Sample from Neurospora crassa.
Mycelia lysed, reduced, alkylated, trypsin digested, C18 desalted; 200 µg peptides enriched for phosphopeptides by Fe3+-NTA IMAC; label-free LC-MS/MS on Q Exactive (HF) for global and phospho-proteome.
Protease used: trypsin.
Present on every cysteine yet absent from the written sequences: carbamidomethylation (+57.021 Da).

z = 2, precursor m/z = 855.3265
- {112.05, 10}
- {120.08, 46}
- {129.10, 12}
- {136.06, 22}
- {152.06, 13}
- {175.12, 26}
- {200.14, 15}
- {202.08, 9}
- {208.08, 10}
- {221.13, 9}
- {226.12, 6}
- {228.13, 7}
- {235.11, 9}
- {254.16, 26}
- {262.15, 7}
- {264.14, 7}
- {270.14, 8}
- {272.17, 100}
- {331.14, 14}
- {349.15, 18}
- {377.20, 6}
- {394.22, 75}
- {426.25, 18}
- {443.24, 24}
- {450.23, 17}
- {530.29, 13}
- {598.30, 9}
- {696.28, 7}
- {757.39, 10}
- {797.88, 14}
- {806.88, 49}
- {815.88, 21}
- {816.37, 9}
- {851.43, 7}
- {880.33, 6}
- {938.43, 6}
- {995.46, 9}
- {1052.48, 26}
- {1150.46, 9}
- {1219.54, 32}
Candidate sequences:
1. FSNLGGGVS[+79.9663]DGDAT[+79.9663]PR (90%)
Modifications: phosphorylation on S9 and phosphorylation on T14
Chemical formula: C64H102N20O31P2
Mass error: -6.5 ppm
Bonds covered: 5 of 15
Protein's organism: Neurospora crassa
Fragment assignments:
y1 +R: 175.12
y2 +P: 272.17
y6: 696.28
b2 +FS: 235.11
b3 +N: 349.15
y2-18: 254.16
y4-98: 426.25
y6-98: 598.30
y8-98: 880.33
y12-98: 1150.46
b3-18: 331.14
LGG internal: 228.13
imm. F: 120.08